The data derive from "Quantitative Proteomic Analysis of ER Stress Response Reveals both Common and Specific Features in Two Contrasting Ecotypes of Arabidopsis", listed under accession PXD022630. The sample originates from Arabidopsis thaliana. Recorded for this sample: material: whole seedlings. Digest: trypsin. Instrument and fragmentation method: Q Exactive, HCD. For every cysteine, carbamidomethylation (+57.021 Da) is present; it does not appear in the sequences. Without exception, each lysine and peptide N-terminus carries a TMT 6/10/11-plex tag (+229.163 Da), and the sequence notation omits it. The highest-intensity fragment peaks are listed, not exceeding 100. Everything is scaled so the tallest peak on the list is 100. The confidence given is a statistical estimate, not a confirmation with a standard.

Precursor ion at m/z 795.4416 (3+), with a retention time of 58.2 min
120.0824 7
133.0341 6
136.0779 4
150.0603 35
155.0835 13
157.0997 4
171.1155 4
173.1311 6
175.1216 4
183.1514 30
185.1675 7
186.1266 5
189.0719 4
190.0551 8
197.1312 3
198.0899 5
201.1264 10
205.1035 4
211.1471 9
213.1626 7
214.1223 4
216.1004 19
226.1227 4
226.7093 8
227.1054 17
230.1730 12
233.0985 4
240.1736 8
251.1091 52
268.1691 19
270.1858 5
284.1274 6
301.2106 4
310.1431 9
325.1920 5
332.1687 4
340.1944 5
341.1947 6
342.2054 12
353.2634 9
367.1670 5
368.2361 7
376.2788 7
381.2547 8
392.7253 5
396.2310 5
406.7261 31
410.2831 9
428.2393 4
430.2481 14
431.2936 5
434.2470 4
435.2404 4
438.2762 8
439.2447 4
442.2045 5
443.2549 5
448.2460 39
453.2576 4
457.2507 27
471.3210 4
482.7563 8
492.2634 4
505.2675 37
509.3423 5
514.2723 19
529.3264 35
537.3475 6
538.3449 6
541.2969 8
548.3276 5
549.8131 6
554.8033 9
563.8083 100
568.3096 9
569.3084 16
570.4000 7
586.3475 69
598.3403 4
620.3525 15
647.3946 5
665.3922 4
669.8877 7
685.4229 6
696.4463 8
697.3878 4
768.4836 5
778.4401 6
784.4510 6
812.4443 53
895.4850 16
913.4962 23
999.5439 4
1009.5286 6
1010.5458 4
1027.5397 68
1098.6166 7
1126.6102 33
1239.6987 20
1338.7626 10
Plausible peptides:
* AEVGPETNVLVMGAGPIGLVTM (prob. 99%)
Mods: only the fixed ones
Error: +14.1 ppm
Share of listed intensity explained: 42%
Cleavages seen: 11 of 21
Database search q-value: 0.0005
Protein match: Sorbitol dehydrogenase (SDH, Q9FJ95)
Protein positions: 177-198
Organism: Arabidopsis thaliana
Cleavage: one end was not made by the enzyme
Residues the ladder does not order: E2-V3, P5-E6, M12-V20
What each peak is: [(586.3475, "b4"), (1027.5397, "b8"), (812.4443, "b6"), (251.1091, "y2"), (529.3264, "b3"), (150.0603, "y1"), (1126.6102, "b9"), (913.4962, "b7"), (1239.6987, "b10"), (268.1691, "int. GPI"), (895.4850, "b7-H2O"), (230.1730, "whole tag"), (1338.7626, "b11"), (381.2547, "int. PIGL"), (1098.6166, "a9"), (784.4510, "a6"), (284.1274, "int. GPE"), (1009.5286, "b8-H2O"), (325.1920, "int. GPIG"), (442.2045, "int. PETN"), (270.1858, "int. GLV"), (301.2106, "b1"), (332.1687, "y3-H2O"), (233.0985, "y2-H2O"), (665.3922, "b5-H2O"), (999.5439, "a8"), (226.1227, "int. AGP"), (1010.5458, "b8-H2O isotope")]